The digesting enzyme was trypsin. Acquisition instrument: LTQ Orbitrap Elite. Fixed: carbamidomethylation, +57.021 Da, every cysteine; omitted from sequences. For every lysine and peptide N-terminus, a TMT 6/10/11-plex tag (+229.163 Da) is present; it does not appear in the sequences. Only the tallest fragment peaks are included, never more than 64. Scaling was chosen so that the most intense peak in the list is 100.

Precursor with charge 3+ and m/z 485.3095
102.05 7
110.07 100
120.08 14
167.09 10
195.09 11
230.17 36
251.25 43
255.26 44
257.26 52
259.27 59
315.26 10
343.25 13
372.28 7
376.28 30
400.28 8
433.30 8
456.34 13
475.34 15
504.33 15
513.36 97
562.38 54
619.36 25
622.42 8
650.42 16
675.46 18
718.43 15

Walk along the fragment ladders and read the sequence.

A precursor at m/z 485.3095 with charge 3+ means a neutral mass of 1452.907 Da.

The y series is read from the C-terminus and starts from water plus a proton (19.018):
y1 376.28: +357.26 = K(+229.16)
y2 475.34: +99.06 = V
y3 562.38: +87.04 = S
y4 675.46: +113.08 = L/I
The whole peptide (MH+) lies 778.45 above the last y ion, matching a gap that this step does not resolve

b ions read from the N-terminal end; the starting point is a proton (1.007):
b1 343.25: +342.24 = L/I with the terminal +229.16
b2 456.34: +113.09 = L/I
b3 513.36: +57.02 = G
b4 650.42: +137.06 = H

From b 650.42, y 675.46 and the neutral mass: 129.04 = E

The sequence assigned to this spectrum is LIGHEISVK, and its computed mass is 1452.907 Da. The steps do not tell L from I, so the letters chosen there are not shown by the ladders.

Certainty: very strong, 99%
Identified fragments: 102.05 (E immonium) | 110.07 (H immonium) | 167.09 (internal GH-CO) | 195.09 (internal GH) | 230.17 (whole tag) | 315.26 (a1) | 343.25 (b1) | 376.28 (y1) | 456.34 (b2) | 475.34 (y2) | 513.36 (b3) | 562.38 (y3) | 622.42 (a4) | 650.42 (b4) | 675.46 (y4)